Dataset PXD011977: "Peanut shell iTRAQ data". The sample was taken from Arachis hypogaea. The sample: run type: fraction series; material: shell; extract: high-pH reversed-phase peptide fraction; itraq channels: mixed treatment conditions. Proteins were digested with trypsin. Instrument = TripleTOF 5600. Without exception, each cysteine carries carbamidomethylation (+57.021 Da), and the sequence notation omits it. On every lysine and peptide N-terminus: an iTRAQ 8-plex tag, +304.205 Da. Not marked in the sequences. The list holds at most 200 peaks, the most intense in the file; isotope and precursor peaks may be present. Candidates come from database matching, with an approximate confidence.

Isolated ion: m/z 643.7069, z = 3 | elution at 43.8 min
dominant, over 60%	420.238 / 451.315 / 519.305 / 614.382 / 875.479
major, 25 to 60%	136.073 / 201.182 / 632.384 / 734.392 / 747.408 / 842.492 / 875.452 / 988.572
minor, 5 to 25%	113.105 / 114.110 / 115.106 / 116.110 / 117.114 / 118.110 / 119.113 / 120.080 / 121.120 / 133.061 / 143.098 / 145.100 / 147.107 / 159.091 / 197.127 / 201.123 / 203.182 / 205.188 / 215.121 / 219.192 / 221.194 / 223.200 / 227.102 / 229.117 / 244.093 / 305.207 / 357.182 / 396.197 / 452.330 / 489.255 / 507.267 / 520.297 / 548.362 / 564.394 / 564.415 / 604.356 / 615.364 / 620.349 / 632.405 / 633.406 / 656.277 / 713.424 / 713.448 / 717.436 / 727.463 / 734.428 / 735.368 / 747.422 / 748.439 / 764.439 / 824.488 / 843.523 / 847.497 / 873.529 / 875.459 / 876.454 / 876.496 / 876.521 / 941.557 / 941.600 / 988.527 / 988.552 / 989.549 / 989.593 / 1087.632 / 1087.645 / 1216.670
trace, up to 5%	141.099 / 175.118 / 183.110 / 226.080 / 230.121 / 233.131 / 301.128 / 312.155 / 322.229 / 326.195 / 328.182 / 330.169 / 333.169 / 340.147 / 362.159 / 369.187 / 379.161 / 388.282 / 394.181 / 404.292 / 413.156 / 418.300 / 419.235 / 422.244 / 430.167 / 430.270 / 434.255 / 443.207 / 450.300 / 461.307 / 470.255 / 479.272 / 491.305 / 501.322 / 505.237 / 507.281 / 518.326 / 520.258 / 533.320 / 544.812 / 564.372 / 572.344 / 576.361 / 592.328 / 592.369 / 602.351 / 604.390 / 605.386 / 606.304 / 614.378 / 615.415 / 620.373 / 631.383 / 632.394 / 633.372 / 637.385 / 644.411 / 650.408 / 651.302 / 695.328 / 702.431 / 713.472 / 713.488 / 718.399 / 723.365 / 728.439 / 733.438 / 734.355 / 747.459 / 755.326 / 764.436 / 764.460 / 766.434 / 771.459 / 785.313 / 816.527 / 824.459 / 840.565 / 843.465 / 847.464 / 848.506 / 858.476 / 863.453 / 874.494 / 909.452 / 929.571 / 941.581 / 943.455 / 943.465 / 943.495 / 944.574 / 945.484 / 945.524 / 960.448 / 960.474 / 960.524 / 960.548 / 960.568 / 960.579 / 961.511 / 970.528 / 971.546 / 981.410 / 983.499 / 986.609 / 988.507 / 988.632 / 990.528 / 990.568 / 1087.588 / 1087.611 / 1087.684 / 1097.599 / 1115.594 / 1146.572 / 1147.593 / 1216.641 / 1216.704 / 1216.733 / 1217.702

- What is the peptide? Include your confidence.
  - DVLDQLVEVYK (0.99)

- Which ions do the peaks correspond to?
  113.11 is tag reporter; 114.11 is tag reporter; 115.11 is tag reporter; 116.11 is tag reporter; 117.11 is tag reporter; 118.11 is tag reporter; 119.11 is tag reporter; 121.12 is tag reporter; 136.07 is imm. Y; 201.12 is int LD-28; 229.12 is int LD; 230.12 is int LD 13C; 244.09 is int DQ; 420.24 is b_1; 451.32 is y_1; 491.31 is a_2; 519.31 is b_2; 604.39 is a_3; 614.38 is y_2; 632.39 is b_3; 713.45 is y_3; 747.42 is b_4; 824.49 is y_4-18; 842.49 is y_4; 875.48 is b_5; 941.56 is y_5; 960.57 is a_6; 971.55 is b_6-17; 988.55 is b_6; 1087.63 is b_7; 1216.67 is b_8
Probable second peptide in the scan: DSLNPEWNEELTLYIK, 4+, precursor 643.85. Ions: 507.27 is b_2; 727.46 is y_3; 734.39 is b_4; 941.60 is y_5; 1146.57 is b_7